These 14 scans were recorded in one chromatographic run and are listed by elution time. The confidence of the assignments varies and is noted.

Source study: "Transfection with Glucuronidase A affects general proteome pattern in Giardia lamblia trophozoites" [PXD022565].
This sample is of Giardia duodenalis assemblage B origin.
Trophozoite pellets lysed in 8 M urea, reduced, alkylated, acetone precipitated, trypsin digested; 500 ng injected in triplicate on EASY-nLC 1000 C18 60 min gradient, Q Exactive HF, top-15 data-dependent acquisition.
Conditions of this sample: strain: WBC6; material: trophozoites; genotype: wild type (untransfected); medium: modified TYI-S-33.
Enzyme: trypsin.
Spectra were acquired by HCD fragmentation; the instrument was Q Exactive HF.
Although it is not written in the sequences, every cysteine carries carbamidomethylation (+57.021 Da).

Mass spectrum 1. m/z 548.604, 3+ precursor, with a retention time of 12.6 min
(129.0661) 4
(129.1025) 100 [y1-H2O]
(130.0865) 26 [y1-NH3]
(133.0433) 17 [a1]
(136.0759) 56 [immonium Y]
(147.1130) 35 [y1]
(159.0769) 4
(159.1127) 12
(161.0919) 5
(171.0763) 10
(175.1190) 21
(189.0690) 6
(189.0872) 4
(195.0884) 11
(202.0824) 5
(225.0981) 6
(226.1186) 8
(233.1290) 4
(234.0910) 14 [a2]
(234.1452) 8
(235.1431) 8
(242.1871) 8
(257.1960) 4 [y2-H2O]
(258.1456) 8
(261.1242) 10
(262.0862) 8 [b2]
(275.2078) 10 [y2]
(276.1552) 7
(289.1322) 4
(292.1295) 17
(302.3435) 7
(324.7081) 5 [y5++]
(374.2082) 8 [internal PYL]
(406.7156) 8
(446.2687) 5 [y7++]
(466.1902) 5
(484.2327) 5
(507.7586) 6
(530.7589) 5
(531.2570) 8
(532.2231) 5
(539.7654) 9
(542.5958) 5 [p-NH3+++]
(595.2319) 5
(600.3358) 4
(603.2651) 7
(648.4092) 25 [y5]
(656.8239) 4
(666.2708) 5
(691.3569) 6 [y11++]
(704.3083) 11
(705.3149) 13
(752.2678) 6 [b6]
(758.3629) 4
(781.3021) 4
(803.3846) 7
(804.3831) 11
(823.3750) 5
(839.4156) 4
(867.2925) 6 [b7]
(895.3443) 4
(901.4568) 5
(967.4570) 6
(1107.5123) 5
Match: CTSCKDDKPYLKK at M+1
Probability correct: 99%
Other possibilities: none
Mods: only the fixed ones
Molecular formula: C69H115N19O23S2
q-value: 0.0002

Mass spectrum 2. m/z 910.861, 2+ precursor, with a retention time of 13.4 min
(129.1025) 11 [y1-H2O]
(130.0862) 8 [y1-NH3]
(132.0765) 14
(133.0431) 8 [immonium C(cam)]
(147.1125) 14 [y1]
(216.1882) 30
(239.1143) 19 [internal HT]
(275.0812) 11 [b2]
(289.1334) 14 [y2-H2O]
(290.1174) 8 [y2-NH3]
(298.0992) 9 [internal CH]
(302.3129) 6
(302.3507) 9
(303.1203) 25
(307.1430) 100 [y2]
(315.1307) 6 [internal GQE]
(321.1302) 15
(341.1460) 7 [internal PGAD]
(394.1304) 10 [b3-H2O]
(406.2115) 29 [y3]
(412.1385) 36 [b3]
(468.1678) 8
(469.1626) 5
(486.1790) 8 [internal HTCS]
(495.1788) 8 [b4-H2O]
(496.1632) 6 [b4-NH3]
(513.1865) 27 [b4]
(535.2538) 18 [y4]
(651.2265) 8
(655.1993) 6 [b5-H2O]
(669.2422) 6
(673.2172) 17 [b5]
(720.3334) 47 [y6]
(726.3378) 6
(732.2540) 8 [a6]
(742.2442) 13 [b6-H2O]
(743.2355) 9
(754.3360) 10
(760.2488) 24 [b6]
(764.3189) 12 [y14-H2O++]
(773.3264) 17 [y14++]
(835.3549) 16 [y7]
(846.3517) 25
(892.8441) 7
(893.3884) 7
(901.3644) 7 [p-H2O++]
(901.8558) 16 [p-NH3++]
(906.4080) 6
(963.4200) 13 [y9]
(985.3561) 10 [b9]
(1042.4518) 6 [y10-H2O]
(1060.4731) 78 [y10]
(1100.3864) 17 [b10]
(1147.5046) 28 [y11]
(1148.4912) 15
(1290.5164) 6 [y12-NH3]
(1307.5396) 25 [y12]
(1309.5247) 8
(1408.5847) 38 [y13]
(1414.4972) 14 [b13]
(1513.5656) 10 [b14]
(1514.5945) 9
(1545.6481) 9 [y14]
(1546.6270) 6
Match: NCHTCSPGADGQEVCK at M+1
Probability correct: 99%
Other possibilities: none
Mods: only the fixed ones
Molecular formula: C69H110N24O28S3
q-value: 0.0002

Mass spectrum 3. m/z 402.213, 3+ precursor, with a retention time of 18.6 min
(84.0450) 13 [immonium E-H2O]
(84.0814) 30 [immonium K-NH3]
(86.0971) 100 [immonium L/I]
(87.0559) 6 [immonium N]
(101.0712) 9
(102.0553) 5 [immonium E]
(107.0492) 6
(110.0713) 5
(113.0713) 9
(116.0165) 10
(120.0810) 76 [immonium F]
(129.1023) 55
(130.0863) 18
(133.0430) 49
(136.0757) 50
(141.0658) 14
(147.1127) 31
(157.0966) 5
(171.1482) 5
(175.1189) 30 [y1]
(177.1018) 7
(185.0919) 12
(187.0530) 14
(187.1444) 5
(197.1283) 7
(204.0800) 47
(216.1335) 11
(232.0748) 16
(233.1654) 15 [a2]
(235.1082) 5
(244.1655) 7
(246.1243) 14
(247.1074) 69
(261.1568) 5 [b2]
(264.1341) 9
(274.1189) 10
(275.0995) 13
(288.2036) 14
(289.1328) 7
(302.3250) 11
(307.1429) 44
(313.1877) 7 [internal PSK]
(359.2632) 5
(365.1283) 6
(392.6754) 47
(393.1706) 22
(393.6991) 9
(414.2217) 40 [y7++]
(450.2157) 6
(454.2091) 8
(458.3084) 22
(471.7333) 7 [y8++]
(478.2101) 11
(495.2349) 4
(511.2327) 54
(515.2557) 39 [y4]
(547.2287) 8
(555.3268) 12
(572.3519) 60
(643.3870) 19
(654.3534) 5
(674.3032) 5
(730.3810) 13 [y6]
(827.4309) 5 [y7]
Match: IFDPSKPNER at M+2
Probability correct: 80%
Other possibilities: none

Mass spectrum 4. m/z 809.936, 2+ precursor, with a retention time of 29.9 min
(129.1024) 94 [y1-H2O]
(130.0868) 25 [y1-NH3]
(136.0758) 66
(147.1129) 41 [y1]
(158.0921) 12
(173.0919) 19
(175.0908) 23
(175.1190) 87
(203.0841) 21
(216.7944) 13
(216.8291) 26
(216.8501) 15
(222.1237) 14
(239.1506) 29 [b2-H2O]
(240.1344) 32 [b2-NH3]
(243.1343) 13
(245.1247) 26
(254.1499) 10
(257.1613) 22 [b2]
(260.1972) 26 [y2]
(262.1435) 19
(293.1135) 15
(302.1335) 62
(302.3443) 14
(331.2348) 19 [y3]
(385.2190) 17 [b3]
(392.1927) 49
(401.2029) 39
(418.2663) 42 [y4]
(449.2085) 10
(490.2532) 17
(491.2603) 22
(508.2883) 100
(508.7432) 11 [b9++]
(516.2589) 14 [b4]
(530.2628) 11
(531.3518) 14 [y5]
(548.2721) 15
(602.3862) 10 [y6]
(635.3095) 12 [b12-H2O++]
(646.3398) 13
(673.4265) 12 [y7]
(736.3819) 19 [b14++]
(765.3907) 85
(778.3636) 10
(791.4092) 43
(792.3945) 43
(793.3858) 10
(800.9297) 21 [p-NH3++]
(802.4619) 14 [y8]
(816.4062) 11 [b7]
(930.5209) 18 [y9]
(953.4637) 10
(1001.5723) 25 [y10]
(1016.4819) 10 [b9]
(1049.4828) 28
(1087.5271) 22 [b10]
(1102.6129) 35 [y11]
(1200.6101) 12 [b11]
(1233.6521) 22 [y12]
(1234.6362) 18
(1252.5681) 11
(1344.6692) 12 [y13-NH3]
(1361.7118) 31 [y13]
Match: KQQMTAQEAAISALK at M+1
Probability correct: 99%
Other possibilities: none
Mods: none
Molecular formula: C68H120N20O23S
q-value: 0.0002

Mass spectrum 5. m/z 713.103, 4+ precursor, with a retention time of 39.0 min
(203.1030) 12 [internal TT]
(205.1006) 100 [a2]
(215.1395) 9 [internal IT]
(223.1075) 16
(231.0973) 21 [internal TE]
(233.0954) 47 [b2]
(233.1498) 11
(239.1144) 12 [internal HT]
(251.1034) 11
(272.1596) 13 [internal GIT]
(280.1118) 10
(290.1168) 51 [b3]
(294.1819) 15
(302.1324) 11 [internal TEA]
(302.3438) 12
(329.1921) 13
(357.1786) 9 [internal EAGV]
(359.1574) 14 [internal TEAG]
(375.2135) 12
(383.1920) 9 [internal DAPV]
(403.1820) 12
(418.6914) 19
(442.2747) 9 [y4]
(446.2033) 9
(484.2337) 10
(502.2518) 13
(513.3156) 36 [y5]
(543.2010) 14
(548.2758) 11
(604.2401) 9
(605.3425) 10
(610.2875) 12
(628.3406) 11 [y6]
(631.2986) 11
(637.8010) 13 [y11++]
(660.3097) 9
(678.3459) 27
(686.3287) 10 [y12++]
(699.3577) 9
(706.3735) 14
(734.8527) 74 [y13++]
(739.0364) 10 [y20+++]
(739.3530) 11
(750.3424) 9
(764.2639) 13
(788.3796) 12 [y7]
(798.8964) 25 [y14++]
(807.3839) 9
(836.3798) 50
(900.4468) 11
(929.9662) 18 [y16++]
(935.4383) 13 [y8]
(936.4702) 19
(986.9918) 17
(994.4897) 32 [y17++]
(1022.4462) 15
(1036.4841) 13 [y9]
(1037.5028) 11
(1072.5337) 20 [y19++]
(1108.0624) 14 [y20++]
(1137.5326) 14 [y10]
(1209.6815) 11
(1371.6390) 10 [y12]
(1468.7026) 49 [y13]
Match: TMGITEAGVEYVKPPHTTFCDAPVAR at M+2
Probability correct: 99%
Other possibilities: none
Mods: only the fixed ones
Molecular formula: C125H195N33O39S2
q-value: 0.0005

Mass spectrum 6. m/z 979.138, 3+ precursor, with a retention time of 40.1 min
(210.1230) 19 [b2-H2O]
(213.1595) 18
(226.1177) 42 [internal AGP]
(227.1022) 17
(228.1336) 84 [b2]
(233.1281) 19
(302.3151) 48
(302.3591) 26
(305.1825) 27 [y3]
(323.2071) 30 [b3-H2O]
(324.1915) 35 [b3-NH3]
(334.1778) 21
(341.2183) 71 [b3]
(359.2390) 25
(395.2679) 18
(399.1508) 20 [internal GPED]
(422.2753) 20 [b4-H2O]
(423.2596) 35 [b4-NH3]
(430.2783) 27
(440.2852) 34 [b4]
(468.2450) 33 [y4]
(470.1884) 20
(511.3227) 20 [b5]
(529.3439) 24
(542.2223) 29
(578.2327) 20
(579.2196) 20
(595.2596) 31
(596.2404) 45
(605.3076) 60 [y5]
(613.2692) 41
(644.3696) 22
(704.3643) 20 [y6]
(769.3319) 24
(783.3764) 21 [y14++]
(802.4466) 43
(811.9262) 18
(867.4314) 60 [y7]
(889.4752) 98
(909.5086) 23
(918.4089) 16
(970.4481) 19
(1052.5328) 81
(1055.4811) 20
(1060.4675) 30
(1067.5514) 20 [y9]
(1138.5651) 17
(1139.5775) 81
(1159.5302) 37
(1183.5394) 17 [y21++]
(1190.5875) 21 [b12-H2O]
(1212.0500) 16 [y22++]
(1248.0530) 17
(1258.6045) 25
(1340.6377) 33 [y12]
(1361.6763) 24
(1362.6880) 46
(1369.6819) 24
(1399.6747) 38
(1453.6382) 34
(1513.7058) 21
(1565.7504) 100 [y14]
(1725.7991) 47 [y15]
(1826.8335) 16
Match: QVLVAGPEDAEVCPQSDATVYVHYTGK at M+2
Probability correct: 99%
Other possibilities: none
Mods: only the fixed ones
Molecular formula: C128H197N33O44S
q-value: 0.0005

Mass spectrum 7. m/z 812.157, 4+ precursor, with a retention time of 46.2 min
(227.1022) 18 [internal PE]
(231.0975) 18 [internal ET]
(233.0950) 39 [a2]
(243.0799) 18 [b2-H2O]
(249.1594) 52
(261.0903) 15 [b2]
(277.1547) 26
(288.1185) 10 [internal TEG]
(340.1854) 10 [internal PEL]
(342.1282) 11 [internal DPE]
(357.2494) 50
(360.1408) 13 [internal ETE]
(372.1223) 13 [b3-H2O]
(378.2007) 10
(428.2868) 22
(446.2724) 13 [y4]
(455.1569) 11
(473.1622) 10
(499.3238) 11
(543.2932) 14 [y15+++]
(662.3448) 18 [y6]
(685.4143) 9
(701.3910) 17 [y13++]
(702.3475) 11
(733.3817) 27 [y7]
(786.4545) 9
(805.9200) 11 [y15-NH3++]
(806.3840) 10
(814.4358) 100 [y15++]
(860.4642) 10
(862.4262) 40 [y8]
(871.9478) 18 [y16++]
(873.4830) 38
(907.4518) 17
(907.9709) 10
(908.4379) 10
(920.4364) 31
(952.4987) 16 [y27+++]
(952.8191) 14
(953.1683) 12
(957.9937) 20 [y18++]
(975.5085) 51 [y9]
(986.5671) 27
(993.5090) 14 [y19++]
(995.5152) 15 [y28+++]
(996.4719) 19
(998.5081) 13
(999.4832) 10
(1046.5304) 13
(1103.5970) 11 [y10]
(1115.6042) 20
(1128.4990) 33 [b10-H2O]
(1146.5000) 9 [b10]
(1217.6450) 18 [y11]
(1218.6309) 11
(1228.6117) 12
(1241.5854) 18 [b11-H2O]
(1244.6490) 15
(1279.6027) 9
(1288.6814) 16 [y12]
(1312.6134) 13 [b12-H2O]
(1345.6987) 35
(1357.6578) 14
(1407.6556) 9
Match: EMETEGLRAELATADPELANKLEASEATVR at M+1
Probability correct: 99%
Other possibilities: none
Mods: none
Molecular formula: C135H226N38O52S
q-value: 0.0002

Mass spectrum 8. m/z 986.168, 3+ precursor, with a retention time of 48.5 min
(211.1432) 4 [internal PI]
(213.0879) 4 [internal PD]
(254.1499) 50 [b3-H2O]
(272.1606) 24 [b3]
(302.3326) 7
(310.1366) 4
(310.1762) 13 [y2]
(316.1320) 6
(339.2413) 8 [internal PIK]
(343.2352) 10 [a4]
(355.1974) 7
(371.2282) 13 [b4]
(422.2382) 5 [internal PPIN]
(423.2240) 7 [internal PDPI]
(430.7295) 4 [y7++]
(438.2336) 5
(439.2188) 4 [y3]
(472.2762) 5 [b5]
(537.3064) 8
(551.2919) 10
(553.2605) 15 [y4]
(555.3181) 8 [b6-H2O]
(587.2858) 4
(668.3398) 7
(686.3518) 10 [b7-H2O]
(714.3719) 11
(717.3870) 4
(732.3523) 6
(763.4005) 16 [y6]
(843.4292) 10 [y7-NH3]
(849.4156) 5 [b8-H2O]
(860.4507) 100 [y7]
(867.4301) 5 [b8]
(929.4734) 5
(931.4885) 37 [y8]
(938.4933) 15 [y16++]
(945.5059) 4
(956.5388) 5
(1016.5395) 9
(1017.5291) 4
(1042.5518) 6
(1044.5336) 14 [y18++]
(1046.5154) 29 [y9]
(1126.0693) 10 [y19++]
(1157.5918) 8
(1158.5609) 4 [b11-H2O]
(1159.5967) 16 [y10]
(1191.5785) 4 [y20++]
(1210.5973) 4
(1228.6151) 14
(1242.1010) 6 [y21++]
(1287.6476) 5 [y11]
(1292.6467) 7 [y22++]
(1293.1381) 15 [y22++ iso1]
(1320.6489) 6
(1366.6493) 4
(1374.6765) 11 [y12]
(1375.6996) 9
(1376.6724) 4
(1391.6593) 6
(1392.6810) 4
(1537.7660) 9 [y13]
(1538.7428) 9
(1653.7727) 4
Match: ASLVTTMYPDPIKYSQLDAPPINEYK at M+2
Probability correct: 99%
Other possibilities: none
Mods: none
Molecular formula: C135H208N30O42S
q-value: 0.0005

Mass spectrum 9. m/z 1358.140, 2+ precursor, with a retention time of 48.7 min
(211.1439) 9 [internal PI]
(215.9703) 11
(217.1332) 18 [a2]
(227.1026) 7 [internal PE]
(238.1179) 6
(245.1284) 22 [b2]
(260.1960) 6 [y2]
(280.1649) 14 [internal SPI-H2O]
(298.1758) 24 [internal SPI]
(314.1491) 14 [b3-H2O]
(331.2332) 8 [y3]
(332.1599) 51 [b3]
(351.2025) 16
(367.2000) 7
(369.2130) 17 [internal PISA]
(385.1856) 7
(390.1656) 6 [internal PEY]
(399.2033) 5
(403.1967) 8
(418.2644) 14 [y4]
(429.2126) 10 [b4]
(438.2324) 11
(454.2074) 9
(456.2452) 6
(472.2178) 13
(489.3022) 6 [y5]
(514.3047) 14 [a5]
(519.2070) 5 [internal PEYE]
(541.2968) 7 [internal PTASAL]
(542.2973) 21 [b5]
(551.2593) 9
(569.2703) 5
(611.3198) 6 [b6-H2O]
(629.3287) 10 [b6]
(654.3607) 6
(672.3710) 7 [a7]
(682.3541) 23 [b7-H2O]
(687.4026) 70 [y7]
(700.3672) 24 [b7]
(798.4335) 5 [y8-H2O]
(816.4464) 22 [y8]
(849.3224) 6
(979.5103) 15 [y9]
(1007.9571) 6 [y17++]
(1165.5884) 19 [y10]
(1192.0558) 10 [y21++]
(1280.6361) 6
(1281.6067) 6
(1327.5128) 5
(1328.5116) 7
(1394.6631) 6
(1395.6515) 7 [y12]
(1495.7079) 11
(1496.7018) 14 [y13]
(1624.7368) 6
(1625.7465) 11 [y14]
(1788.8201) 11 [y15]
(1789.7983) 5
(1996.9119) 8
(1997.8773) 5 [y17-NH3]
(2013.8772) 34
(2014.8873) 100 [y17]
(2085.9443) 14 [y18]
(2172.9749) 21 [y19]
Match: PFSPISAPEYETN(+0.98)DWYEPTASALK at M+1
Probability correct: 90%
Other possibilities: none
Mods: deamidation on N13
Molecular formula: C125H176N26O42

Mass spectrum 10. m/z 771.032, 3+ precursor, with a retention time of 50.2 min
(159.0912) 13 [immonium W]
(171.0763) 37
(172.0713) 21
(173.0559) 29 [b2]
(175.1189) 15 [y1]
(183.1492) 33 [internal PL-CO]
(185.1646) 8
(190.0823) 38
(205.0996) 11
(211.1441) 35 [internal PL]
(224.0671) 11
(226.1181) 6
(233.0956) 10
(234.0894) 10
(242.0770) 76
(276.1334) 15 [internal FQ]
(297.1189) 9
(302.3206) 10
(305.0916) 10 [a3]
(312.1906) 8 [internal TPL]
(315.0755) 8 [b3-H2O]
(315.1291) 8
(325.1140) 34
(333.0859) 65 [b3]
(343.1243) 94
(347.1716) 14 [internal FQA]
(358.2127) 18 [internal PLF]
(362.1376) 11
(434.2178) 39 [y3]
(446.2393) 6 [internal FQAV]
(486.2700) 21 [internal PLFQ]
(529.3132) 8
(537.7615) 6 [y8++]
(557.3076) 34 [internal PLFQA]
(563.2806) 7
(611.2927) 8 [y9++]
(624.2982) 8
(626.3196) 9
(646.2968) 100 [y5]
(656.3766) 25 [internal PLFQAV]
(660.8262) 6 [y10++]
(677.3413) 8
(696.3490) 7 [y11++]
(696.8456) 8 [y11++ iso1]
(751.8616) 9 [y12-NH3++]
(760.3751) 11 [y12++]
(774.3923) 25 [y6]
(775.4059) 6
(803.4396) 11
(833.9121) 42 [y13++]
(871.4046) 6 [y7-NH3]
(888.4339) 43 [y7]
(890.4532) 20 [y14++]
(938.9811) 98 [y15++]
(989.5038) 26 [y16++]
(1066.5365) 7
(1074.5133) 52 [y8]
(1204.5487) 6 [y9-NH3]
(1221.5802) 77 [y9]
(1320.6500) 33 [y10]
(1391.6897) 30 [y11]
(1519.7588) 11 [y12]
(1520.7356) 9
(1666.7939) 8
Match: DGCTPLFQAVFWNKPDCVR at M+1
Probability correct: 99%
Other possibilities: none
Mods: only the fixed ones
Molecular formula: C103H152N28O29S2
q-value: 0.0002

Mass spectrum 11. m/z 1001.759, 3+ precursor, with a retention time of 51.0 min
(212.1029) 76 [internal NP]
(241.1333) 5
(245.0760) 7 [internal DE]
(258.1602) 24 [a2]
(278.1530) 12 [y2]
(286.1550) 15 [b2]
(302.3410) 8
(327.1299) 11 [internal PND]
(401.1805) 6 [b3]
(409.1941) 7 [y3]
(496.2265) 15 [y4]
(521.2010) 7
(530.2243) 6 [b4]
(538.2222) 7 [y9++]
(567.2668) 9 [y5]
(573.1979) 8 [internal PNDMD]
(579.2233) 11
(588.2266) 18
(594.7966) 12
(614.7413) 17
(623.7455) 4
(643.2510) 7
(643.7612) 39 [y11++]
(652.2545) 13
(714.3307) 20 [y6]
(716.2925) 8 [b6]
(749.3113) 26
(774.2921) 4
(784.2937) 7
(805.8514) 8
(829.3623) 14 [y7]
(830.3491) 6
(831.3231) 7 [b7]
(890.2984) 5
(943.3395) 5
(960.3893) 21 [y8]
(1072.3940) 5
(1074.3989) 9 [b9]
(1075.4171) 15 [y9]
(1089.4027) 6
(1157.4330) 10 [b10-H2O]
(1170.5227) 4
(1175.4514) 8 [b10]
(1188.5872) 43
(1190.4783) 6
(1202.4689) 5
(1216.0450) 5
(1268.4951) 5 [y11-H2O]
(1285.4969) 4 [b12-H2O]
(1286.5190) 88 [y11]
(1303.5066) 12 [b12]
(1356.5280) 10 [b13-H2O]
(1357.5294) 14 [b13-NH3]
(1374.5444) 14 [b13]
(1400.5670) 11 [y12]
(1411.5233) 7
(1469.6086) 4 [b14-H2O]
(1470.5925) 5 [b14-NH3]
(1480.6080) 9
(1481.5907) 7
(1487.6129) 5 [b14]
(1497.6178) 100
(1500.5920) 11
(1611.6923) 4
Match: WVDEGEDENTAGALP(+15.99)NPNDMDFASMMK at M+3
Probability correct: 90%
Other possibilities: none
Mods: oxidation on P15
Molecular formula: C125H186N32O48S3

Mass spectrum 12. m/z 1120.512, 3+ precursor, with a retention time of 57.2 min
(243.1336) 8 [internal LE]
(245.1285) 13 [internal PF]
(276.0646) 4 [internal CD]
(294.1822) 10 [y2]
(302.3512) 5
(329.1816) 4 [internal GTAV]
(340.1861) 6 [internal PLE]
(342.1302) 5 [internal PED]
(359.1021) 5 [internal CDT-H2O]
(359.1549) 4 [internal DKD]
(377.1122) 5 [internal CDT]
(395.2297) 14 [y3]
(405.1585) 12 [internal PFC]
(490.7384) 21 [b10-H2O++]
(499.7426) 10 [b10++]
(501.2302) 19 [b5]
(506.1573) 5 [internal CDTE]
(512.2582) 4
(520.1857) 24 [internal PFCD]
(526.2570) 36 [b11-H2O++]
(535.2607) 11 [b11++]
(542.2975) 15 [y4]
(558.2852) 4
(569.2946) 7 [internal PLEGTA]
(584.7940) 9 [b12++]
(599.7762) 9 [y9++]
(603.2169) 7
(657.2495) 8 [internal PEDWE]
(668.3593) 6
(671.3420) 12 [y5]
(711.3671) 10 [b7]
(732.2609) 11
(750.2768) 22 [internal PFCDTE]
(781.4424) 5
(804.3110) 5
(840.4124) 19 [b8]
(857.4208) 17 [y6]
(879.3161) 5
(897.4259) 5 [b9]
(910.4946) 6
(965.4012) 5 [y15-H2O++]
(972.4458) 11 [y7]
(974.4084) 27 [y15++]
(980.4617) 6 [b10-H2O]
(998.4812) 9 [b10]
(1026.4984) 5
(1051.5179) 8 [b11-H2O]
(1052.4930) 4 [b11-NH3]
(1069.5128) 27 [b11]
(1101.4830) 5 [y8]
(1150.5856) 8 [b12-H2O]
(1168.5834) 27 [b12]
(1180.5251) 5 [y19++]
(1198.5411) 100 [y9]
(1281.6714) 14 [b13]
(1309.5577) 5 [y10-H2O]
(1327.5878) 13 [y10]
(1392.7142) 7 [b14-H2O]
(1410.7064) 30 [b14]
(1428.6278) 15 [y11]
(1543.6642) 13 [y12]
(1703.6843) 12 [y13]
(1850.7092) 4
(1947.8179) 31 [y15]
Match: AADKDPLEGTAVLEPFCDTEPEDWEFTFK at M+2
Probability correct: 99%
Other possibilities: none
Mods: only the fixed ones
Molecular formula: C151H217N33O52S
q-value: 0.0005

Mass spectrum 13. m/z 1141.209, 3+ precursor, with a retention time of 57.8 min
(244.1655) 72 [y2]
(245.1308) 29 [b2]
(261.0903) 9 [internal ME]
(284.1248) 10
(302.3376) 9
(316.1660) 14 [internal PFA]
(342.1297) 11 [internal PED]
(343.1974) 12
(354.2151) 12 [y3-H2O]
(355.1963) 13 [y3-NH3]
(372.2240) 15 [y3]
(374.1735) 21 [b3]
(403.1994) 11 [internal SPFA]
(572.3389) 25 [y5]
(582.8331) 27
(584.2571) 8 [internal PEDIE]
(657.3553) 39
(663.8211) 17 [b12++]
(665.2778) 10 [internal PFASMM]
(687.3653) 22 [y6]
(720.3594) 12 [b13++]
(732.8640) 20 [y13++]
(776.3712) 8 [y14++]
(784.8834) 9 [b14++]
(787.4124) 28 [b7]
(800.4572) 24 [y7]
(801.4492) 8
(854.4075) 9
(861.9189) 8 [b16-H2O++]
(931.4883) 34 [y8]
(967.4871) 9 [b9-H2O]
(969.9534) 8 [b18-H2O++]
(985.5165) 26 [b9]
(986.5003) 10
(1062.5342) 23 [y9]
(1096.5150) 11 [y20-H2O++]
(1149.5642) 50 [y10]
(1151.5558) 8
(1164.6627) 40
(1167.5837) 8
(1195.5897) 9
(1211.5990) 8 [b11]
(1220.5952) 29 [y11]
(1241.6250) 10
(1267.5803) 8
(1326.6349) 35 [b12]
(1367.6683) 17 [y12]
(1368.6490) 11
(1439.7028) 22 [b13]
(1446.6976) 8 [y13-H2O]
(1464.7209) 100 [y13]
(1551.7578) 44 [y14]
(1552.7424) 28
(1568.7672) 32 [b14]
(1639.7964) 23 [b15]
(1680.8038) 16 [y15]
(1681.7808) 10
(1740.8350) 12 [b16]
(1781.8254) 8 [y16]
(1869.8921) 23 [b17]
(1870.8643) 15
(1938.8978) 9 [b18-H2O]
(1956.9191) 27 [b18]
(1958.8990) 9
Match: IMEVTGRPTPEDIEATESPFASMMLDSLQPK at M+1
Probability correct: 90%
Other possibilities: none
Mods: none
Molecular formula: C147H238N36O51S3
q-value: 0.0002

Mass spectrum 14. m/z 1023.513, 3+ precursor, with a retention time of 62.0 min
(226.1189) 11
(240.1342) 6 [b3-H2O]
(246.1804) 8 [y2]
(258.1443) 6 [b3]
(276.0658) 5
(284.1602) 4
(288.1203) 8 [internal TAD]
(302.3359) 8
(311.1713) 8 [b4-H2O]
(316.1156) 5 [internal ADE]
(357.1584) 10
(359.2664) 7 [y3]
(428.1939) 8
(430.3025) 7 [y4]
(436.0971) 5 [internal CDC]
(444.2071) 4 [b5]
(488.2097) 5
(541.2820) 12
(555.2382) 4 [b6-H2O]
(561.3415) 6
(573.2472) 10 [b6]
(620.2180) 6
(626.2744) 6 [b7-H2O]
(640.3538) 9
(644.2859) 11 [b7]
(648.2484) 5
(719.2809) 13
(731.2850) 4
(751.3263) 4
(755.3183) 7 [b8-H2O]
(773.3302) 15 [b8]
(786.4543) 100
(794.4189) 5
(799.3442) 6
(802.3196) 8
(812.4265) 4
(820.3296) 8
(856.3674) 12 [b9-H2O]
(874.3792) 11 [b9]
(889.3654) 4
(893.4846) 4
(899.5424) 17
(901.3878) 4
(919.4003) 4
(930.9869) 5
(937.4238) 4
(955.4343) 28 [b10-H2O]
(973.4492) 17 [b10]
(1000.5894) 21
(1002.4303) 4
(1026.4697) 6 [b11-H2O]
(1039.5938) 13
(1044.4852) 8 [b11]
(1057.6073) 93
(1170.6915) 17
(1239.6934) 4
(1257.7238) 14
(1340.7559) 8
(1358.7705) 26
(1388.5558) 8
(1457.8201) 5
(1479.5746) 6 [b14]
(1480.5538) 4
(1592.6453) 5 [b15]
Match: GVTADEAETVACDCLVTSLGTLPQM(+15.99)ALVK at M+3
Probability correct: 85%
Other possibilities: none
Mods: oxidation on M25
Molecular formula: C128H217N33O47S3
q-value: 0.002